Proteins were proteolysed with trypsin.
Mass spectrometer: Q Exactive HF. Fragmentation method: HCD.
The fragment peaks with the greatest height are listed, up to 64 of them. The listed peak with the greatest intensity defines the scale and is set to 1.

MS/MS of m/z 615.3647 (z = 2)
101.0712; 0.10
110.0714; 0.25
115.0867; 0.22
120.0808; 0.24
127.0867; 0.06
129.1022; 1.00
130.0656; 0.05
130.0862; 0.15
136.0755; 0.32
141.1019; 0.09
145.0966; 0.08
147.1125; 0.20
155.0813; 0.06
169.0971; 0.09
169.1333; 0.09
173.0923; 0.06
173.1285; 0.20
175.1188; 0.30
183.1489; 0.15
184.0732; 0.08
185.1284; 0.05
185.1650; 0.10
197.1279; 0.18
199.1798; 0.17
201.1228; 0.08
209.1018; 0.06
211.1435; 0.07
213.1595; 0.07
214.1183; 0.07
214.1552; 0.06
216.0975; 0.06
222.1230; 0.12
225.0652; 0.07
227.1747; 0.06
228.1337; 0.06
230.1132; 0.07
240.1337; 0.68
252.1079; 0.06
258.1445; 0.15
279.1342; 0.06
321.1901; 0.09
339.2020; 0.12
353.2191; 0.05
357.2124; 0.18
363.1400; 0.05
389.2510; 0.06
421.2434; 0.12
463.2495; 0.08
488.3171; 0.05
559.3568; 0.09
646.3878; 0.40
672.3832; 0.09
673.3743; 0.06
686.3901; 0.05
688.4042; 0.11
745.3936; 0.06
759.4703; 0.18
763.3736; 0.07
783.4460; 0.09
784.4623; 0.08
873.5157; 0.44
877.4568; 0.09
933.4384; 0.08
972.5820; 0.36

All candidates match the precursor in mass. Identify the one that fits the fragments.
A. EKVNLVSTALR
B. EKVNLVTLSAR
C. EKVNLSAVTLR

Result: C, EKVNLSAVTLR. Match counts for b and y ions: 7 for A, 8 for B and 11 for C.

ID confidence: 99%
Interpreted peaks:
175.1188	y1
240.1337	b2-H2O
258.1445	b2
339.2020	b3-H2O
357.2124	b3
389.2510	y3
421.2434	b8++
463.2495	b9-NH3++
488.3171	y4
559.3568	y5
646.3878	y6
759.4703	y7
873.5157	y8
972.5820	y9